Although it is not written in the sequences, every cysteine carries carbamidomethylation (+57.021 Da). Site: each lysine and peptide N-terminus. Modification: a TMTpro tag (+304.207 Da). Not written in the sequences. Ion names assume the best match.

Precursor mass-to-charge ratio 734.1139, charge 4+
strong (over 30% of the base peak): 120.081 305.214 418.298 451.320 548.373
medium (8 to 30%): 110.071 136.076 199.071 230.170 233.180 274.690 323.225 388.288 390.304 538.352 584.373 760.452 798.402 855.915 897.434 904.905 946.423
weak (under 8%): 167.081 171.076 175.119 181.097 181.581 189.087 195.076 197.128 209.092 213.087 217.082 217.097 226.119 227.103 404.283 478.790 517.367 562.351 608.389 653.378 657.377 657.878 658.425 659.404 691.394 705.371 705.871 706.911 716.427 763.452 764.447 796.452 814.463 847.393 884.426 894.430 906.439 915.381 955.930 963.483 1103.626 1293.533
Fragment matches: 451.320 -> y1, 548.373 -> y2, 274.690 -> y2^2+, 764.447 -> y4, 418.298 -> b1, 894.430 -> b5, 847.393 -> b12^2+, 904.905 -> b13^2+, 659.404 -> y3-18, 584.373 -> b3-98, 796.452 -> b5-98, 705.371 -> b10-98^2+, 798.402 -> b12-98^2+, 855.915 -> b13-98^2+, 906.439 -> b14-98^2+, 946.423 -> b14-18^2+, 390.304 -> a1, 189.087 -> int DT-28, 199.071 -> int DT-18, 209.092 -> int EP-18, 213.087 -> int PD, 217.082 -> int DT, 227.103 -> int EP, 120.081 -> imm F, 305.214 -> tag ion, 705.871 -> b10-98^2+ M+1
Suggested sequence: LPS[+79.9663]PDVRQDDGEDTLFSEPK
Match confidence: 0.99
Close rivals: none found
PTMs: phosphorylation on S3 | Calculated mass: 2932.4352 Da | Source protein: Uncharacterized protein C1orf198 (C1orf198, Q9H425) | Location: 287-306 | Order taken from the database: P2-D5, V6-E12, T14-F16, S17-E18

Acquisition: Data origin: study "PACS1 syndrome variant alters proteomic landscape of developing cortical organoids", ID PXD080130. Sample species: Homo sapiens. The sample: material: cortical organoids. The protease here was trypsin. The instrument in this experiment was Orbitrap Fusion Lumos; ions were fragmented by HCD.